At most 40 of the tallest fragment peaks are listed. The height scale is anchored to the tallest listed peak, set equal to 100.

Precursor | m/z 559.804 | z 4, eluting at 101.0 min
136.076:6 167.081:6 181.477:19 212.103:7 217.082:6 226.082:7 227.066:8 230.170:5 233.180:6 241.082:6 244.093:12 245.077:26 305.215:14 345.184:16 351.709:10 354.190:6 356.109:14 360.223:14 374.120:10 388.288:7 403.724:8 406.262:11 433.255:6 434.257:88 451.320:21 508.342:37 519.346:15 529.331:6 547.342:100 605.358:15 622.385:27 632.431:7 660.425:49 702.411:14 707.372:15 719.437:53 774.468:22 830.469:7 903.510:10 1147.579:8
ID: (tmtpro)-EILNEEDEIQPNGK(tmtpro) (confident, 99%)
Formula: C84[13C]14H160N20[15N]4O34
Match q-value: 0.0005
Peaks accounted for: 212.103 = internal PN; 217.082 = internal ED-CO; 226.082 = internal NE-H2O; 227.066 = internal ED-H2O; 244.093 = internal NE; 245.077 = internal ED; 305.215 = cleaved tag; 351.709 = y4-NH3^2; 356.109 = internal EED-H2O; 360.223 = y4^2; 374.120 = internal EED; 406.262 = a1; 434.257 = b1; 451.320 = y1; 508.342 = y2; 519.346 = a2; 529.331 = b2-H2O; 547.342 = b2; 605.358 = y3-NH3; 622.385 = y3; 632.431 = a3; 660.425 = b3; 702.411 = y4-NH3; 719.437 = y4; 774.468 = b4; 830.469 = y5-NH3; 903.510 = b5; 1147.579 = b7

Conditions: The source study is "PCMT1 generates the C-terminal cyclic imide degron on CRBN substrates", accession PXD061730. The study's record names Homo sapiens and Mus musculus. Digest: trypsin. Instrument: Orbitrap Eclipse, HCD.